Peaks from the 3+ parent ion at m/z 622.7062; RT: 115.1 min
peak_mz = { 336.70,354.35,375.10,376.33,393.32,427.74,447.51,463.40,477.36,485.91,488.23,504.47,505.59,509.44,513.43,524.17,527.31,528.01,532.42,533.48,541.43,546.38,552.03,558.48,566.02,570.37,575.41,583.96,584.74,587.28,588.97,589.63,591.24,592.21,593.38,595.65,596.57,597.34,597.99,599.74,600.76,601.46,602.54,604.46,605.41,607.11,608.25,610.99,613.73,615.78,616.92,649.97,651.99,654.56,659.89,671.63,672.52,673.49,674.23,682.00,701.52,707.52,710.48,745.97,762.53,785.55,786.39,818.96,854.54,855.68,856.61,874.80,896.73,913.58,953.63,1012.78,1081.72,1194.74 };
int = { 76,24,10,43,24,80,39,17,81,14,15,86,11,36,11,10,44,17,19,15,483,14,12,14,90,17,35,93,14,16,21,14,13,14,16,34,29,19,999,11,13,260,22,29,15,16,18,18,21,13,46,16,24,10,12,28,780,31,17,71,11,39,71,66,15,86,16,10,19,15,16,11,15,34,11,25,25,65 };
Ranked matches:
1. [TMT6plex]-LAVGHM[Oxidation]VQLPAGAK[TMT6plex], 99%
Chemical formula: C78[13C]8H146N20[15N]2O21S
Calculated mass: 1865.0963 Da
Precursor error: +0.3 ppm
Explained intensity: 71%
Bond coverage: 9 of 13
Species: Mus musculus
Neutral mass: 1865.097 Da
Assignments:
ion	m/z
b(9)^2	597.99
y(5)	672.52
b(8)^2	541.43
y(3)	504.47
y(6)	785.55
b(7)^2	477.36
b(6)^2	427.74
y(5)^2	336.70
b(12)^2	710.48
b(11)^2	682.00
b(13)^2	745.97
b(9)	1194.74
y(1)	376.33
b(5)	707.52
y(4)	575.41
y(7)	913.58
y(5) isotope	673.49
y(8)	1012.78
b(8)	1081.72
b(5)^2	354.35
y(6)^2	393.32
b(9)-H2O^2	588.97
y(6) isotope	786.39
y(3) isotope	505.59

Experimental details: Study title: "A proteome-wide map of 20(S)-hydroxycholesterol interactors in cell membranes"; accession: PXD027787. Organism(s): Mus musculus. Experimental condition: strain: NIH3T3; material: cell lysate; extract: biotinylated 20(S)-hydroxycholesterol probe pulldown; method: TMT10plex labelling, real-time search. Peptides were generated by digestion with trypsin. Peptide fragmentation: CID. Expect fragment mass errors of up to 0.5 m/z.